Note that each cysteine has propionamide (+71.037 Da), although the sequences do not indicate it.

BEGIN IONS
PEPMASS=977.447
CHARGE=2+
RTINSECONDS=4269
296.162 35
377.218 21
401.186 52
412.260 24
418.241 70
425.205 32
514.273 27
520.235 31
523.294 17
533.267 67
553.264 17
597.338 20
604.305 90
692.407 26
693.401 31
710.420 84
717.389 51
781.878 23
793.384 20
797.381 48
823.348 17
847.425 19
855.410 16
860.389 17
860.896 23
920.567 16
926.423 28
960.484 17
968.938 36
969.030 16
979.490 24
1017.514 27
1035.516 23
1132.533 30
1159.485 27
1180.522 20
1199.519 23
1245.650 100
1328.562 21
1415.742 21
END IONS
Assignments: 418.241 y4 | 520.235 b5 | 533.267 y5 | 604.305 y6 | 717.389 y7 | 860.389 y16^2+ | 860.896 y16^2+ M+1 | 960.484 y9 | 968.938 precursor-NH3^2+ | 1017.514 y10 | 1132.533 y11
Shortlist:
1. FSGLDQCDGGWLADGSVR (prob. 99%)
Mods: only the fixed ones; Backbone bonds with an ion: 9 of 17; Stretches of unproven order: F1-S2, G3-D5, Q6-C7, G10-W11, G15-R18
Likely interfering peptide: QAVLGAGLPISTPCTTINK (2+, m/z 978.04): 597.338 b7 | 710.420 b8 | 1035.516 y9 | 1245.650 y11

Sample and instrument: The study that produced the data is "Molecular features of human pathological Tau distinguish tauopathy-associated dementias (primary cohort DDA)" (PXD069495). This sample is of Homo sapiens origin. Sample details: material: cerebral cortex; clinical group: chronic traumatic encephalopathy; extract: sarkosyl-insoluble fraction. The sample was digested using trypsin. The measurements were made on timsTOF Pro.